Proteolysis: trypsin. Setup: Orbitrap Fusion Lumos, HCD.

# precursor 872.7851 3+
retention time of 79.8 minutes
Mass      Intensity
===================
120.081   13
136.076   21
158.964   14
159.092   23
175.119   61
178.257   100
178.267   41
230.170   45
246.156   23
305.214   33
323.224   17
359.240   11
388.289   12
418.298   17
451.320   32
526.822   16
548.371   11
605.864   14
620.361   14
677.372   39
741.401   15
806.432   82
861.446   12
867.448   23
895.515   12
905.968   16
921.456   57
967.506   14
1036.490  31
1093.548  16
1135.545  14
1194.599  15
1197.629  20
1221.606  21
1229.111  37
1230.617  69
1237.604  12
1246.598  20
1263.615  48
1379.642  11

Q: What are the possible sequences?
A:
1. [TMTpro]-SK[TMTpro]NNWDQVDDFNWLAR [confident]

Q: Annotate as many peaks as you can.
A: 175.12 y1; 246.16 y2; 359.24 y3; 806.43 y6; 921.46 y7; 1036.49 y8; 1135.55 y9; 1263.62 y10; 526.82 b4(2+); 677.37 b6(2+); 741.40 b7(2+); 905.97 b10(2+); 1221.61 b15(2+); 1246.60 y10-NH3; 120.08 immonium F; 159.09 immonium W; 305.21 whole tag